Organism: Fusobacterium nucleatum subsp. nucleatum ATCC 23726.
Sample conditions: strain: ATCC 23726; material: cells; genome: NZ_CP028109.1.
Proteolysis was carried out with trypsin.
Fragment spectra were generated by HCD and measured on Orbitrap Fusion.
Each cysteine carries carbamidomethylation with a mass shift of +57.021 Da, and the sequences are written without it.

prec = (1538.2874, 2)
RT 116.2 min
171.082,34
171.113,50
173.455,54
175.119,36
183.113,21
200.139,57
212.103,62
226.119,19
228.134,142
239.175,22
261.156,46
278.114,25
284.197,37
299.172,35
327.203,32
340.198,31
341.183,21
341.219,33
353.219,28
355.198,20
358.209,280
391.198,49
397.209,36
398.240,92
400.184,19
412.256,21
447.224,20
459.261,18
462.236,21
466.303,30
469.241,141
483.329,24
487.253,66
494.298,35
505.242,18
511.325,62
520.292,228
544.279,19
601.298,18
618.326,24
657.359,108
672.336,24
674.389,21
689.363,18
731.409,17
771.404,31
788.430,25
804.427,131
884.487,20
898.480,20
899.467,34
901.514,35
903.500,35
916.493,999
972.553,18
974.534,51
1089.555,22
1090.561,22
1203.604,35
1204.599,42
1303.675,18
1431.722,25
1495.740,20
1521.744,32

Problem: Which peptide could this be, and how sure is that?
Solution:
1) AVLNIYNLAGEQTGTVEVNDAVFGIEPNK [0.99]

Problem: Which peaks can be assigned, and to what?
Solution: 358.209 = y3 | 469.241 = y4-H2O | 804.427 = y7 | 657.359 = y6 | 398.240 = b4 | 487.253 = y4 | 511.325 = b5 | 974.534 = y9 | 171.113 = b2 | 391.198 = int(NIY) | 261.156 = y2 | 1204.599 = y11 isotope | 284.197 = b3 | 397.209 = int(GIEP) | 494.298 = b5-NH3 | 901.514 = b8 | 1203.604 = y11 | 903.500 = y8 | 299.172 = int(NLA) | 341.219 = int(LNI) | 327.203 = int(VLN) | 771.404 = b7-NH3 | 340.198 = y3-H2O | 1431.722 = y13 | 788.430 = b7 | 483.329 = a5 | 1090.561 = y10 isotope | 1089.555 = y10 | 674.389 = b6 | 462.236 = int(YNLA) | 341.183 = y3-NH3 | 447.224 = int(FGIE) | 884.487 = b8-NH3 | 400.184 = int(VNDA) | 972.553 = b9 | 505.242 = int(NIYN)